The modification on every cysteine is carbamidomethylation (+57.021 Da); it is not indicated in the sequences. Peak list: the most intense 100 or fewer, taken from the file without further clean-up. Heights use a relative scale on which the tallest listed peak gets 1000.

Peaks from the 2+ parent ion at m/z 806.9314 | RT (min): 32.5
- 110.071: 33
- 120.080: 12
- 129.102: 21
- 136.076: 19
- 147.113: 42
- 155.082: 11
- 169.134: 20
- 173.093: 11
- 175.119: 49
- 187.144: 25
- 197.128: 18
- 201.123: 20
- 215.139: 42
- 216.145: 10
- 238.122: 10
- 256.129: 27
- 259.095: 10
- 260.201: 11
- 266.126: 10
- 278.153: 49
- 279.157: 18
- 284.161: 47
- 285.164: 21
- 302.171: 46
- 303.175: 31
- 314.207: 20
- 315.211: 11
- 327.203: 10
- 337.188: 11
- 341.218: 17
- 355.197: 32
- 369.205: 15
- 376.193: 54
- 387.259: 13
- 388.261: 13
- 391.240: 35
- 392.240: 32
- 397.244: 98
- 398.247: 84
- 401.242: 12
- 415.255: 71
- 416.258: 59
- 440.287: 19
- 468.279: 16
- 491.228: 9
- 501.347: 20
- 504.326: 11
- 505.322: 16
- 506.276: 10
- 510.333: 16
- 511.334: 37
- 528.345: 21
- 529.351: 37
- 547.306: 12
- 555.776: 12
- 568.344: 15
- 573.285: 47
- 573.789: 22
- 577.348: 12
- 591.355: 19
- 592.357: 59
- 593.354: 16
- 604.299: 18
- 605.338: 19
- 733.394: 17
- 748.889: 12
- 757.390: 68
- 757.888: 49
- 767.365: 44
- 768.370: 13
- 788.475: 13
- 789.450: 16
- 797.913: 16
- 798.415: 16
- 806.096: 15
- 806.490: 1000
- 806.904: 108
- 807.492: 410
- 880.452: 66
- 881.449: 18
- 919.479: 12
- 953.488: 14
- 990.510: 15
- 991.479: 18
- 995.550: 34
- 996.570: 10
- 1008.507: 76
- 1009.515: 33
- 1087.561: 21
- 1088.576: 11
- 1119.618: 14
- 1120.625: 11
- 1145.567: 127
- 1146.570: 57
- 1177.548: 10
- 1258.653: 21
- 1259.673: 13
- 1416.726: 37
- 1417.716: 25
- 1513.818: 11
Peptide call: VPSAIHQLYLDSNR (90%)
Modified residues: none
Calculated monoisotopic mass: 1611.8369 Da
Bond coverage: 12 of 13
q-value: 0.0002
Protein: Prolargin (PRELP, Q9GKN8)
Species: Bos taurus
Order taken from the database: S12-N13
Fragment matches: 110.071 immonium H, 136.076 immonium Y, 169.134 a2, 175.119 y1, 197.128 b2, 256.129 int PSA, 266.126 int HQ, 284.161 b3, 285.164 b3 M+1, 327.203 a4, 337.188 b4-H2O, 355.197 b4, 376.193 y3, 440.287 a5, 468.279 b5, 491.228 y4, 573.285 y9++, 573.789 y9++ M+1, 577.348 a6, 604.299 y5, 605.338 b6, 733.394 b7, 748.889 y13-NH3++, 757.390 y13++, 757.888 y13++ M+1, 767.365 y6, 768.370 y6 M+1, 797.913 p-H2O++, 798.415 p-H2O++ M+1, 880.452 y7, 881.449 y7 M+1, 990.510 y8-H2O, 991.479 y8-NH3, 1008.507 y8, 1009.515 y8 M+1, 1145.567 y9, 1146.570 y9 M+1, 1258.653 y10, 1416.726 y12

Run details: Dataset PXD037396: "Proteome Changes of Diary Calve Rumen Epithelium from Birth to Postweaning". The origin of the sample is Bos taurus. The sample: strain: Holstein; material: rumen epithelium. Protease used: trypsin. Instrument = Q Exactive HF; fragmentation = HCD.